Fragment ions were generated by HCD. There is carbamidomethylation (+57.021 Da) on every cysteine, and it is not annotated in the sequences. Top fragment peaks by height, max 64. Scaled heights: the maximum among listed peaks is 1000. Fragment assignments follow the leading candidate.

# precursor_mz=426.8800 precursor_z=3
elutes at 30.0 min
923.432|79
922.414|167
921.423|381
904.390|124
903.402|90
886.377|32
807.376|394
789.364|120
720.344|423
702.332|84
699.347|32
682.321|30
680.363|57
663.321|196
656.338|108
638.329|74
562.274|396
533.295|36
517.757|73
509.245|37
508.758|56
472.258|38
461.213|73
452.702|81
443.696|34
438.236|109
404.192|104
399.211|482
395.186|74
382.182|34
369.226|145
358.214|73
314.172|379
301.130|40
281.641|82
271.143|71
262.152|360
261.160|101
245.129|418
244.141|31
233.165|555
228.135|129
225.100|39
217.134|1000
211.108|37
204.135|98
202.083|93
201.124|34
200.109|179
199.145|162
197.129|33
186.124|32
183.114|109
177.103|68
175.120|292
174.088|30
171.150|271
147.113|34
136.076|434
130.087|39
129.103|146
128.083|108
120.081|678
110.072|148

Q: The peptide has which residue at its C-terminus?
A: Arginine (R).

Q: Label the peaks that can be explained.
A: 110.07 [H immonium], 120.08 [F immonium], 136.08 [Y immonium], 174.09 [internal-NS-28], 175.12 [y(1)], 200.11 [y(3)^2], 202.08 [internal-NS], 217.13 [a(2)], 225.10 [internal-HS], 228.14 [internal-LN], 233.17 [internal-FL-28], 244.14 [y(2)-18], 245.13 [b(2)], 261.16 [internal-FL], 262.15 [y(2)], 281.64 [y(4)^2], 301.13 [internal-YH], 358.21 [b(3)], 382.18 [y(3)-17], 395.19 [y(7)-18^2], 399.21 [y(3)], 404.19 [y(7)^2], 452.70 [y(8)-17^2], 461.21 [y(8)^2], 472.26 [b(4)], 509.25 [b(9)^2], 517.76 [y(9)^2], 562.27 [y(4)], 663.32 [y(5)], 699.35 [b(7)-18], 702.33 [y(6)-18], 720.34 [y(6)], 789.36 [y(7)-18], 807.38 [y(7)], 903.40 [y(8)-18], 904.39 [y(8)-17], 921.42 [y(8)]

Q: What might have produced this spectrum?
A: PFLNSGTYHSR
Posterior probability: 0.99
Competing matches: -